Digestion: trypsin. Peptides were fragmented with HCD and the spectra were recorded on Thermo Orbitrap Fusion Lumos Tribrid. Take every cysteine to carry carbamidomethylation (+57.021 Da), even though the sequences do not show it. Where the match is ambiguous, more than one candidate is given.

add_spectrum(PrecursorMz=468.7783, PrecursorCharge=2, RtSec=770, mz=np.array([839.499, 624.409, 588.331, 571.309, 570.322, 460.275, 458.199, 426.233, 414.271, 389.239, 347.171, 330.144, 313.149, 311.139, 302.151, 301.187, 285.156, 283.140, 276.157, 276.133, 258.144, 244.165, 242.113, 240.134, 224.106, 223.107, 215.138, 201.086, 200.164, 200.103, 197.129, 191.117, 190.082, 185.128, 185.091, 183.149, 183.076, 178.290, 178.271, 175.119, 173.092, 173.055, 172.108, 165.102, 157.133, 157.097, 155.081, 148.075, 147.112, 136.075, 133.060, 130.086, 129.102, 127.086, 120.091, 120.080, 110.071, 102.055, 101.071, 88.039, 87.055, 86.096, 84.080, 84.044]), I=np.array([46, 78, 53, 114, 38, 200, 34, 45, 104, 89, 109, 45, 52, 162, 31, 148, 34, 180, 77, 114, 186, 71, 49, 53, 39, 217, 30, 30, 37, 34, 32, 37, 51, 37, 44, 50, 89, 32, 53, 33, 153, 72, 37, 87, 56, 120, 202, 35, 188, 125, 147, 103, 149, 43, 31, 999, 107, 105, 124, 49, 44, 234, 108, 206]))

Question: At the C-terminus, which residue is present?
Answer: That is lysine (K).

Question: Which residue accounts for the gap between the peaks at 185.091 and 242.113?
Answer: Delta = 57.022; match: glycine (G) (residue mass 57.021).

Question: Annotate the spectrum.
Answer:
m/z 147.11: y1 +K
m/z 244.17: y2 +P
m/z 301.19: y3 +G
m/z 414.27: y4 +I
m/z 624.41: y6 +PI
m/z 839.50: y9 +SGA
m/z 185.09: b2 +PS
m/z 242.11: b3 +G
m/z 313.15: b4 +A
m/z 129.10: y1-H2O
m/z 130.09: y1-NH3
m/z 224.11: b3-H2O
m/z 157.10: a2
m/z 285.16: a4
m/z 84.08: imm(K-NH3)
m/z 86.10: imm(L/I)

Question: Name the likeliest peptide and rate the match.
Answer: PSGAPIIGPK
Confidence in the match: 90%

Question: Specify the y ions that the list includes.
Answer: y1, y2, y3, y4, y6 and y9.